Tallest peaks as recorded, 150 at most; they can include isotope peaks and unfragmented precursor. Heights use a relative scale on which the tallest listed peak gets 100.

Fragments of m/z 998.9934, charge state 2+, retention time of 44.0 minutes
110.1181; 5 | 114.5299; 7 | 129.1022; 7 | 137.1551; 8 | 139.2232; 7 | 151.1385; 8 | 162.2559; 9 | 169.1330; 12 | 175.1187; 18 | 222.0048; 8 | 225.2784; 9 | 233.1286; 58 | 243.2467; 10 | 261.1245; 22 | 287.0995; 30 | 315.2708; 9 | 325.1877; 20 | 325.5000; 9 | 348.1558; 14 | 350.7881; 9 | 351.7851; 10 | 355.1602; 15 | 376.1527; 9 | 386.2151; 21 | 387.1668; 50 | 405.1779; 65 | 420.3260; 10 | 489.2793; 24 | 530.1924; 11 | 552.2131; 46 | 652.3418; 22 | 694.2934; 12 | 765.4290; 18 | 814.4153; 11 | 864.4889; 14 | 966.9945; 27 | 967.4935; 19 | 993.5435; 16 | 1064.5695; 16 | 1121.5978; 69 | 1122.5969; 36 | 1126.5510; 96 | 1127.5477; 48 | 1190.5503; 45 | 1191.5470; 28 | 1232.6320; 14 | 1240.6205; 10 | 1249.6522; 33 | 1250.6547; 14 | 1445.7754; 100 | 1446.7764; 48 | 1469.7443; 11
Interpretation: [Delta:H(2)C(2)]-AYSGM[Oxidation]PVQGAEVLYTVNR (probable)
Theoretical neutral mass: 1995.9724 Da | Backbone bonds with an ion: 13 of 17 | Observed mass: 1995.972 Da
Assigned peaks: 175.1187: y1 +R, 489.2793: y4 +TVN, 652.3418: y5 +Y, 765.4290: y6 +L, 864.4889: y7 +V, 993.5435: y8 +E, 1064.5695: y9 +A, 1121.5978: y10 +G, 1249.6522: y11 +Q, 1445.7754: y13 +PV, 261.1245: b2 +[Delta:H(2)C(2)]-AY, 348.1558: b3 +S, 405.1779: b4 +G, 552.2131: b5 +M[Oxidation], 1232.6320: y11-NH3, 387.1668: b4-H2O, 233.1286: a2, 966.9945: p-CH4SO 2+, 325.1877: int. PVQ, 967.4935: p-CH4SO 2+ isotope, 1122.5969: y10 isotope, 1250.6547: y11 isotope, 1446.7764: y13 isotope

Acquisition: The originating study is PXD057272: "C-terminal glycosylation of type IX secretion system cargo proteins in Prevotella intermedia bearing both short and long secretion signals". The analysed material came from Prevotella intermedia ATCC 25611 = DSM 20706. Sample details: strain: ATCC 25611; medium: brain-heart infusion and tryptic soy broth with hemin, vitamin K and cysteine; time: 24 h growth. Protease for the digest: trypsin. Data acquired on Orbitrap Fusion Lumos.